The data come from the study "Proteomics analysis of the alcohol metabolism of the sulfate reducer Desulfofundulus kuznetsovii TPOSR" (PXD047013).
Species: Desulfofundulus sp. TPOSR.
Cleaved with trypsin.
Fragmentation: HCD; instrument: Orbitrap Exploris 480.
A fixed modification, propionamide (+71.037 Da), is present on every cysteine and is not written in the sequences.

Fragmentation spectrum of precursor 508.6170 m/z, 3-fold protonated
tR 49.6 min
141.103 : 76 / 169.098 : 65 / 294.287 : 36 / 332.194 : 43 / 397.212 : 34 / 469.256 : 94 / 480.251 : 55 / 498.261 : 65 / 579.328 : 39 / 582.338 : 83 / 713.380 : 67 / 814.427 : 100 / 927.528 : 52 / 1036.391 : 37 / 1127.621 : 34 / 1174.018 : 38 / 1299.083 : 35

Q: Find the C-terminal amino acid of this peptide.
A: Lysine, K.

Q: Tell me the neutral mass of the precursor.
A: M = (m/z − 1.00728) × 3 = 1522.829 Da.

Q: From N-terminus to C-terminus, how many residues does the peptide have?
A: The peptide has 15 residues.

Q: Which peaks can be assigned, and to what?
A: y4 (332.194); y5 +H (469.256); y6 +L (582.338); y7 +M (713.380); y8 +T (814.427); y11 +TVL (1127.621); b2 +PA (169.098); b4 +VE (397.212); b5 +T (498.261); b5-H2O (480.251); a2 (141.103)

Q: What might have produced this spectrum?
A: PAVETVLTMLHAGGK [99%]

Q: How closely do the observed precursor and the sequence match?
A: Calculation gives m/z 508.6132, hence an error of +7.5 ppm.

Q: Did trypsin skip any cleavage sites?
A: No missed sites.

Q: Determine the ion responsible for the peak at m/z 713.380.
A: m/z 713.380 represents y7, namely the last 7 residues (MLHAGGK), charge 1+.

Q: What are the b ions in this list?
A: b2, b4 and b5.